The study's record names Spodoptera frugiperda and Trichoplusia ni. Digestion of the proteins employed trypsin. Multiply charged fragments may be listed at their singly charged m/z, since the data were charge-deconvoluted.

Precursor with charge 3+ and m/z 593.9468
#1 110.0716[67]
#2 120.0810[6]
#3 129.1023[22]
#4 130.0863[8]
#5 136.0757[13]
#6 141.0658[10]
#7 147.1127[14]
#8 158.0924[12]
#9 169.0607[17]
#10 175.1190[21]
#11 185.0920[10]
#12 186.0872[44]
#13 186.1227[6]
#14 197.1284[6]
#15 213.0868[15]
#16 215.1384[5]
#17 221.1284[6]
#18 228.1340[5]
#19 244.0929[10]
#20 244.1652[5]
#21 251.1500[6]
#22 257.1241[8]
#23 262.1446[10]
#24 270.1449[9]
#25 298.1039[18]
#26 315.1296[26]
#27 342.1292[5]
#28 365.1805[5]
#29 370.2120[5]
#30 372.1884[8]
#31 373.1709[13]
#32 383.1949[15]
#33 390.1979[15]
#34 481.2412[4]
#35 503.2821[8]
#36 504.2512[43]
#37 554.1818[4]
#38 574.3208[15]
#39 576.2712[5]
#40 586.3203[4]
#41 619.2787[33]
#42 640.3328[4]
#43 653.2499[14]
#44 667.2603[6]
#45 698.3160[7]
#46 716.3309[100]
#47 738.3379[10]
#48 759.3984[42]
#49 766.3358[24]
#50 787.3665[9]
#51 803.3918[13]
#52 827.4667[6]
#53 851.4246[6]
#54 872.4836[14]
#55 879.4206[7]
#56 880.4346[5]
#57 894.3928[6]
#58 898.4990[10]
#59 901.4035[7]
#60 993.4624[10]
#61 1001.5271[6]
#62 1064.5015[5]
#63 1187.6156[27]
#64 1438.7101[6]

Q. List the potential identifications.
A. VDEDHGLINAPDSNQR
ID confidence: 0.99

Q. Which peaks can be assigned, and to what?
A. 175.12 y1 +R | 504.25 y4 +SNQ | 619.28 y5 +D | 716.33 y6 +P | 787.37 y7 +A | 901.40 y8 +N | 653.25 b6 | 766.34 b7 +L | 879.42 b8 +I | 993.46 b9 +N | 1064.50 b10 +A | 158.09 y1-NH3 | 698.32 y6-H2O | 738.34 a7 | 851.42 a8 | 110.07 imm. H